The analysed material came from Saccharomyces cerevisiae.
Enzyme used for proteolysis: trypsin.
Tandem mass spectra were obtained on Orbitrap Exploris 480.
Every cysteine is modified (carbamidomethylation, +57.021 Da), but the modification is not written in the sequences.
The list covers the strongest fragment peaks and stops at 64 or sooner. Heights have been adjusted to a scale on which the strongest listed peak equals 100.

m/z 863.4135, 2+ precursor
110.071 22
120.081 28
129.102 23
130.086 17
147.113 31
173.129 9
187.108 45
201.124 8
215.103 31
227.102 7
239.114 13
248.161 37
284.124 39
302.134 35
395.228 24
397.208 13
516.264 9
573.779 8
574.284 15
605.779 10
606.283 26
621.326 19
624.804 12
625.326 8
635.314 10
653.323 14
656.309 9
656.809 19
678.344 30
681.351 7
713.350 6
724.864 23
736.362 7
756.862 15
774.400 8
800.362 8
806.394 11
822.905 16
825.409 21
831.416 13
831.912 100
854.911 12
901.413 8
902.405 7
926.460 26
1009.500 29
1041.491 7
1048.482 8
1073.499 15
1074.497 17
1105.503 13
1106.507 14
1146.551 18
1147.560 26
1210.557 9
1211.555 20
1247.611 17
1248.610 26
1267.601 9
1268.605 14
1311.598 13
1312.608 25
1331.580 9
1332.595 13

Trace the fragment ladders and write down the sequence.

The uncharged mass of the precursor at m/z 863.4135 (2+) is 1724.812 Da.

y-ion series, C-terminus onward, starting at 19.018 (water plus a proton):
y1 147.113: +128.095 = K
y2 248.161: +101.048 = T
y3 395.228: +147.067 = F
y5 621.326: +226.098 = tentatively E + P, order unknown
y6 678.344: +57.018 = G
y7 825.409: +147.065 = F
y8 926.460: +101.051 = T
y9 1073.499: +147.039 = M(+15.99)
y10 1210.557: +137.058 = H
y11 1311.598: +101.041 = T
What remains between the final y ion and the whole peptide (MH+)? 414.22 = an unassigned stretch

For the b series, read from the N-terminus and start from a proton (1.007):
b2 215.103: +214.096 = tentatively D + V, order unknown
b3 302.134: +87.031 = S
b5 516.264: +214.130 = tentatively L/I + T, order unknown
b6 653.323: +137.059 = H
b7 800.362: +147.039 = M(+15.99)
b8 901.413: +101.051 = T
b9 1048.482: +147.069 = F
b10 1105.503: +57.021 = G
b12 1331.580: +226.077 = tentatively E + P, order unknown
Subtract the last b ion from the whole peptide (MH+, less water): 376.23 = an unassigned stretch

Joining the ladders at b 302.134 and y 1311.598: 113.10 = L/I

That gives {214.096}SLTHM[+15.9949]TFG{226.077}FTK; these steps do not settle the rest. I and L are not distinguished.

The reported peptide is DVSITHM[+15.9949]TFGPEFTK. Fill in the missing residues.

DV weighs 214.095, for the gap of 214.096.
PE weighs 226.095, for the gap of 226.077.
Peptide mass: 1724.808 Da (calculated).

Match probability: 0.99
Fragment annotation: 110.071 immonium H; 120.081 immonium F; 129.102 y1-18; 130.086 y1-17; 147.113 y1; 173.129 internal SI-28; 187.108 a2; 201.124 internal SI; 215.103 b2; 227.102 internal PE; 239.114 internal TH; 248.161 y2; 284.124 b3-18; 302.134 b3; 395.228 y3; 397.208 b4-18; 516.264 b5; 573.779 y10-64^2; 605.779 y10^2; 621.326 y5; 625.326 a6; 635.314 b6-18; 653.323 b6; 656.309 y11^2; 678.344 y6; 736.362 b7-64; 800.362 b7; 825.409 y7; 831.416 p-64^2; 901.413 b8; 926.460 y8; 1009.500 y9-64; 1048.482 b9; 1073.499 y9; 1074.497 y9 M+1; 1105.503 b10; 1106.507 b10 M+1; 1146.551 y10-64; 1147.560 y10-64 M+1; 1210.557 y10; 1247.611 y11-64; 1267.601 b12-64; 1268.605 b12-64 M+1; 1311.598 y11; 1331.580 b12; 1332.595 b12 M+1